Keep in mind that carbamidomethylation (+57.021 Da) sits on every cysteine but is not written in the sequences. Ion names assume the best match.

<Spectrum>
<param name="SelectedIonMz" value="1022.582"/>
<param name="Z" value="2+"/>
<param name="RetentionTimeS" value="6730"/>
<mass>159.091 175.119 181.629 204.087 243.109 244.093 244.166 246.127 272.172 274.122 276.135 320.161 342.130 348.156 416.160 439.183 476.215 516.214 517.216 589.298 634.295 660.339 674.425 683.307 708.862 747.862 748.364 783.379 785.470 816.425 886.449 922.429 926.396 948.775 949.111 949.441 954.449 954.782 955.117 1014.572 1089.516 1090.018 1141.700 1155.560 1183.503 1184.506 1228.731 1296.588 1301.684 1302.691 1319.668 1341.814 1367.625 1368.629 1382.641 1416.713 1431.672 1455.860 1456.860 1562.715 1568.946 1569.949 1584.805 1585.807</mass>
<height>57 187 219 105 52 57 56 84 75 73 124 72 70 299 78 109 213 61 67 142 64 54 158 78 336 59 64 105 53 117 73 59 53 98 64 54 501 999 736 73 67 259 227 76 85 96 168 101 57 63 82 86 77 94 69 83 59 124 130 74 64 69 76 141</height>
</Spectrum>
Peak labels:
y6: 674.425
y10: 1141.700
y11: 1228.731
y12: 1341.814
y13: 1455.860
y14: 1568.946
b3: 348.156
b4: 476.215
b5: 589.298
b7: 816.425
a3: 320.161
y13 isotope: 1456.860
y14 isotope: 1569.949
Best hit: [Acetyl]-SAFQINLSPLKEPLGFIK - 0.90
Elemental formula: C97H154N22O26; Theoretical neutral mass: 2043.1405 Da; Intensity explained: 22%; Residues the ladder does not order: S1-F3, P9-E12, P13-K18
Probable second peptide in the scan: GFPPEDLMPLATAYGHALEQYEGESWR [z=3] - y1 175.119, y5 634.295, y7 926.396, y9 1183.503, y10 1296.588, y11 1367.625

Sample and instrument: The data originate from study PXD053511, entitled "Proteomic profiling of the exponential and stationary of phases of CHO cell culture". This sample is of Cricetulus griseus origin. Experimental condition: strain: CHO-K1GS (non-antibody producing); material: cell pellet; medium: CD FortiCHO with 4 mM L-glutamine; treatment: cycloheximide before harvest; dose: 100 µg/ml for 5 min; time: 96 h (exponential phase). enzyme=trypsin. Instrument: Orbitrap Eclipse; fragmentation: HCD.